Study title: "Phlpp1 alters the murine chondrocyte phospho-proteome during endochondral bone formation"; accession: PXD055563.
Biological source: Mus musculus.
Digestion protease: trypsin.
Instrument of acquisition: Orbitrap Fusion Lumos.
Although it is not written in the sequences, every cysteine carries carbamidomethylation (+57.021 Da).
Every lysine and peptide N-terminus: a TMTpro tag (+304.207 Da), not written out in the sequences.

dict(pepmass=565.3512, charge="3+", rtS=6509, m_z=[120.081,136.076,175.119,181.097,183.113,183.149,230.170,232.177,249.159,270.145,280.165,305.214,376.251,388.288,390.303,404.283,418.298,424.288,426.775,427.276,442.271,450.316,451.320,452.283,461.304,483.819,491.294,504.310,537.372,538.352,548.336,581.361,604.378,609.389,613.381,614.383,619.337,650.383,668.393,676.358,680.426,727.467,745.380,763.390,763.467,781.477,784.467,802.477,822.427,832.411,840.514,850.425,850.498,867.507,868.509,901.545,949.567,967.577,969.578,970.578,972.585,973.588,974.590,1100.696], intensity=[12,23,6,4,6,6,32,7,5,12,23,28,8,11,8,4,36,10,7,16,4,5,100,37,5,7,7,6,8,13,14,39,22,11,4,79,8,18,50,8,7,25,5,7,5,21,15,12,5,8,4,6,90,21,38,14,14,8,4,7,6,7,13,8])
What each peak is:
451.32	y1+ +K
614.38	y2+ +Y
727.47	y3+ +L
418.30	b1+ +L
581.36	b2+ +Y
668.39	b3+ +S
781.48	b4+ +L
868.51	b5+ +S
967.58	b6+ +V
548.34	y7-H2O++
650.38	b3-H2O+
763.47	b4-H2O+
850.50	b5-H2O+
949.57	b6-H2O+
390.30	a1+
840.51	a5+
136.08	immonium Y
305.21	whole tag
Suggested sequence: LYSLSVLYK 0.99
PTMs: only the fixed ones
Molecular formula: C69[13C]14H134N12[15N]4O20
Calculated mass: 1693.0311 Da
Precursor mass error: +0.4 ppm
Intensity explained: 57%
Backbone bonds with an ion: 8 of 8
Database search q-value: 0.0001
Protein: Synaptobrevin homolog YKT6 (Ykt6, Q9CQW1)
Location: 3-11
Protein's organism: Mus musculus